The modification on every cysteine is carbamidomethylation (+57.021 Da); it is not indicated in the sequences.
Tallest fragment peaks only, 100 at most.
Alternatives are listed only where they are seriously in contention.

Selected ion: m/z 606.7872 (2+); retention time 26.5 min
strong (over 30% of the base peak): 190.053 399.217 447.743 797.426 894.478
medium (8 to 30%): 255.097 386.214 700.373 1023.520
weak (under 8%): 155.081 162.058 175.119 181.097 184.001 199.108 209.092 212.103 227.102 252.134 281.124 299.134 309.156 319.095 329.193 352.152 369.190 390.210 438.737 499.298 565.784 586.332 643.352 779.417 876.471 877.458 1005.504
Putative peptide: (ac)-M(ox)EPPGGSLGPGR - firm
Precursor error: -0.5 ppm
Share of listed intensity explained: 97%
Bond coverage: 10 of 11
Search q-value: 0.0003
Protein's organism: Homo sapiens
Neutral mass: 1211.560 Da
Order not fixed by the main ion series: P10-G11
Marked peaks:
155.081 → int. PG
162.058 → a(1)
175.119 → y(1)
190.053 → b(1)
199.108 → int. EP-CO
209.092 → int. EP-H2O
212.103 → int. PGG
227.102 → int. EP
252.134 → int. PPG
255.097 → b(2)-CH4SO
299.134 → int. PGGS
309.156 → int. PPGG
319.095 → b(2)
329.193 → y(3)
352.152 → b(3)-CH4SO
369.190 → y(4)-NH3
386.214 → y(4)
390.210 → y(9)-H2O(2+)
399.217 → y(9)(2+)
438.737 → y(10)-H2O(2+)
447.743 → y(10)(2+)
499.298 → y(5)
586.332 → y(6)
643.352 → y(7)
700.373 → y(8)
779.417 → y(9)-H2O
797.426 → y(9)
876.471 → y(10)-H2O
877.458 → y(10)-NH3
894.478 → y(10)
1005.504 → y(11)-H2O
1023.520 → y(11)

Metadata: The sample derives from Homo sapiens. Digest: trypsin. Instrument: Q Exactive (fragmentation by HCD).